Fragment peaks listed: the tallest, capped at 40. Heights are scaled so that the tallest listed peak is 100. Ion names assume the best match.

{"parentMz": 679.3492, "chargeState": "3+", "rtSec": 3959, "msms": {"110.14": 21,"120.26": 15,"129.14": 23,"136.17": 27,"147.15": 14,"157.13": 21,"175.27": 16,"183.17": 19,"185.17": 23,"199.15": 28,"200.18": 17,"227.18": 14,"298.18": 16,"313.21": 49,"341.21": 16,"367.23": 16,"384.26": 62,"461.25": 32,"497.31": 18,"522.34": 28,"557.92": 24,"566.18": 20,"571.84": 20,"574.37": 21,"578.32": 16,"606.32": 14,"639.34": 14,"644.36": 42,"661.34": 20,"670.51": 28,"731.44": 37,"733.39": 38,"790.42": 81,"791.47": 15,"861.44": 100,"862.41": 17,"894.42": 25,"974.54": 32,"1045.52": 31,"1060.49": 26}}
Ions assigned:
imm(H)	110.14
y1-18	129.14
imm(Y)	136.17
y1	147.15
b4	461.25
y9^2	497.31
b9^2	522.34
b10^2 or y15^3	571.84
b5	574.37
y6	644.36
y7	731.44
y8	894.42
Hits:
* (-17.03)-QLVHLKPEDVYSPEAAEK | 0.90
Modified residues: cyclisation to pyroglutamate on the N-terminus | Mass error: -0.2 ppm | Cleavages seen: 7 of 17

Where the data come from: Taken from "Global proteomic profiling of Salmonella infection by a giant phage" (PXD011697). The analysed material came from Salmonella phage SPN3US. Conditions of this sample: material: cells; medium: M9CA medium with glucose. Digest: trypsin. Spectra from Orbitrap Fusion Lumos. The fragment scans are low resolution (about ±0.5 m/z).